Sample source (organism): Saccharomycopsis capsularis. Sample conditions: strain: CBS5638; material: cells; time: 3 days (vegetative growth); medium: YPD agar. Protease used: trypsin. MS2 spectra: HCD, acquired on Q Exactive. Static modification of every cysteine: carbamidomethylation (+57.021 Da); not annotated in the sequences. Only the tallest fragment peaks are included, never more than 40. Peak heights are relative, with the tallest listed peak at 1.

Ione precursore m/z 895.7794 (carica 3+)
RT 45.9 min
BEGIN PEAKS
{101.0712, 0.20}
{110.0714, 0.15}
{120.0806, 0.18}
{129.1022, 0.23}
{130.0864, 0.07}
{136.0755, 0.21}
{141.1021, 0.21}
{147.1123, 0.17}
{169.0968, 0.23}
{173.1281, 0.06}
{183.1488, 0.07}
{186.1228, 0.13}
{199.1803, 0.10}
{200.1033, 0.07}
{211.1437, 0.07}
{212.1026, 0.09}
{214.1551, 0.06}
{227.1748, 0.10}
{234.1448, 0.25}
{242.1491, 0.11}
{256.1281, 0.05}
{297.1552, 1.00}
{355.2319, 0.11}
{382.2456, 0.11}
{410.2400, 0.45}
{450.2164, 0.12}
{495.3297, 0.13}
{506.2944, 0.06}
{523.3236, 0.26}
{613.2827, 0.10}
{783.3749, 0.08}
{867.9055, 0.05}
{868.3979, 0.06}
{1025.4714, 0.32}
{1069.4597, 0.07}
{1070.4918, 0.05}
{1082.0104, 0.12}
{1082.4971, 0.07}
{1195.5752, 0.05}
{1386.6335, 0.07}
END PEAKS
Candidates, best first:
- PAQLLLPMSPNHGLFGNDGLYSESK, confident, 99%
Calculated monoisotopic mass: 2684.3268 Da
Mass error: -3.9 ppm
Intensity explained: 90%
Bond coverage: 11 of 24
Measured neutral mass: 2684.316 Da
Residues whose order the peaks leave open: P1-A2, P7-S9, P10-H12, G13-L20, S22-E23
Explained peaks: 101.0712 -> imm Q, 110.0714 -> imm H, 120.0806 -> imm F, 129.1022 -> y_1-H2O, 130.0864 -> y_1-NH3, 136.0755 -> imm Y, 141.1021 -> a_2, 147.1123 -> y_1, 169.0968 -> b_2, 183.1488 -> internal-LP-CO, 199.1803 -> internal-LL-CO, 200.1033 -> internal-AQ, 211.1437 -> internal-LP, 212.1026 -> internal-PN, 214.1551 -> internal-QL-CO, 227.1748 -> internal-LL, 234.1448 -> y_2, 242.1491 -> internal-QL, 297.1552 -> b_3, 355.2319 -> internal-QLL, 382.2456 -> a_4, 410.2400 -> b_4, 450.2164 -> y_4, 495.3297 -> a_5, 506.2944 -> b_5-NH3, 523.3236 -> b_5, 613.2827 -> y_5, 867.9055 -> y_16++, 1025.4714 -> y_19++, 1082.0104 -> y_20++, 1386.6335 -> y_13